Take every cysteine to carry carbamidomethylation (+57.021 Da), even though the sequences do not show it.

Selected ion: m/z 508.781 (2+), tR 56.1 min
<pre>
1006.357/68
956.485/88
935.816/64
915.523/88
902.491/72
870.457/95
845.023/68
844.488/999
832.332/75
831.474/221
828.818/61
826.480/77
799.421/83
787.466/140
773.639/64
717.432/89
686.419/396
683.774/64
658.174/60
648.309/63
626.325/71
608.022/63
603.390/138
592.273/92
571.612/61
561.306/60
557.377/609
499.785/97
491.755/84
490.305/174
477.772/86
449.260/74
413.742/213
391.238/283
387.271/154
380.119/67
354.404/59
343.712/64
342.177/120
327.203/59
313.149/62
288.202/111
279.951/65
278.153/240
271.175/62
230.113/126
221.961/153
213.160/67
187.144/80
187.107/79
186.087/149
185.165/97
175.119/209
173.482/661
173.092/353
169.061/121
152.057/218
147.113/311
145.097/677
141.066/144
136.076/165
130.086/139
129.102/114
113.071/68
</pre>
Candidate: ANNNLVIMK
Match probability: 99%
Modifications: none | Chemical formula: C43H77N13O13S | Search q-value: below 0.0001 | Protein: diaminopimelate decarboxylase (CHLRE_01g050100v5, A8HNC0) | Protein positions: 119-127 | Organism: Chlamydomonas reinhardtii
Fragment annotation: y1-H2O 129.10 | y1-NH3 130.09 | y1 147.11 | b2-NH3 169.06 | b2 186.09 | y2 278.15 | internal NLV 327.20 | internal NNL 342.18 | y3 391.24 | y4 490.31 | y5 603.39 | b6 626.33 | y6 717.43 | y7 831.47 | b8 870.46

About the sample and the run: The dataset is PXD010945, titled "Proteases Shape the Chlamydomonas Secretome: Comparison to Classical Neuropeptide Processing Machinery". The origin of the sample is Chlamydomonas reinhardtii. Soluble secretome of mating Chlamydomonas reinhardtii gametes (plus and minus mixed) was analysed to find proteases and cleaved extracellular matrix proteins such as pherophorins. Proteins were fractionated by SDS-PAGE gel slices and identified by LC-MS/MS. Runs are replicate secretome preparations without a comparison between conditions. Conditions of this sample: material: soluble secretome of mating gametes; extract: SDS-PAGE gel slice, tryptic digest. Protease: trypsin. Acquisition details: instrument Orbitrap Fusion, fragmentation HCD.